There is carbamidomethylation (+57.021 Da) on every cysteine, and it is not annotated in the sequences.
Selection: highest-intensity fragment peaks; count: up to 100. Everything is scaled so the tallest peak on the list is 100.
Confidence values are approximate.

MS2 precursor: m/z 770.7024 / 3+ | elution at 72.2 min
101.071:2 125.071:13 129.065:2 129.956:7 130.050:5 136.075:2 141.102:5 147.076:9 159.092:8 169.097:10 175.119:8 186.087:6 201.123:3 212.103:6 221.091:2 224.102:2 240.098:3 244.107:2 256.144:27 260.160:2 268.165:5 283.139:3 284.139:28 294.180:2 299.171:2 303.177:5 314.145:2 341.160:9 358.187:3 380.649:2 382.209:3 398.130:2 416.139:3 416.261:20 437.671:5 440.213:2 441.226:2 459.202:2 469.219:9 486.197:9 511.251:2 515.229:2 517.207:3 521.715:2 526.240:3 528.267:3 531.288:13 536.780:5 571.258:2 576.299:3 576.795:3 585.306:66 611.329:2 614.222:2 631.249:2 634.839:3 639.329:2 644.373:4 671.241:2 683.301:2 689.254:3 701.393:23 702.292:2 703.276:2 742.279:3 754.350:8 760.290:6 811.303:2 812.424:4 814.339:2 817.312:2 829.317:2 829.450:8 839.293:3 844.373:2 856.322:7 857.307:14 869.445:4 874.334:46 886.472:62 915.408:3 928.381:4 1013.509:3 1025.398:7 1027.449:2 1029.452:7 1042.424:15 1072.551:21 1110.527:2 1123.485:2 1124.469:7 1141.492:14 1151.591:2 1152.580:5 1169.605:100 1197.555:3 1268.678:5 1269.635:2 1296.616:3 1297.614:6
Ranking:
* GN(deam)AGDCLANPAVPWGQGIDIQR (good)
PTMs: deamidation on N2
Formula: C98H152N30O33S
Monoisotopic mass: 2309.0859 Da
Share of listed intensity explained: 80%
Cleavages seen: 15 of 21
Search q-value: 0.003
Neutral mass: 2309.085 Da
Peak labels: 1169.605 is y10; 585.306 is y10^2; 886.472 is y8; 874.334 is b9; 284.139 is PW internal; 256.144 is PW-CO internal; 701.393 is y6; 1072.551 is y9; 416.261 is y3; 1042.424 is b11; 1141.492 is b12; 857.307 is b9-NH3; 531.288 is y4; 169.097 is PA internal; 341.160 is PWG internal; 469.219 is PWGQ internal; 829.450 is y7; 175.119 is y1; 159.092 is W immonium; 856.322 is b9-H2O; 1124.469 is b12-NH3; 1025.398 is b11-NH3; 760.290 is b8; 186.087 is AN internal; 212.103 is NP internal; 141.102 is PA-CO internal; 1152.580 is y10-NH3; 536.780 is y9^2; 268.165 is PAV internal; 303.177 is y2; 1268.678 is y11; 644.373 is y5; 869.445 is y8-NH3; 812.424 is y7-NH3; 634.839 is y11^2; 742.279 is b8-H2O; 283.139 is ANP internal; 416.139 is b5; 689.254 is b7; 526.240 is PWGQG internal; 382.209 is NPAV internal; 576.299 is y10-H2O^2; 576.795 is y10-NH3^2; 528.267 is y9-NH3^2; 671.241 is b7-H2O; 459.202 is CLAN internal; 1151.591 is y10-H2O; 129.065 is AG internal; 398.130 is b5-H2O; 299.171 is LAN internal; 101.071 is Q immonium; 1123.485 is b12-H2O; 244.107 is WG internal

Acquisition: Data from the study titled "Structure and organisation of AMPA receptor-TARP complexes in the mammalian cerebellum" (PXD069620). Material from Sus scrofa domesticus was analysed. Sample details: material: cerebellar synaptosome AMPA receptor complexes; treatment: GluA4 nanobody (Nb74) pull-down. The digest was prepared with trypsin. Tandem mass spectra were obtained on Q Exactive Plus by means of HCD fragmentation.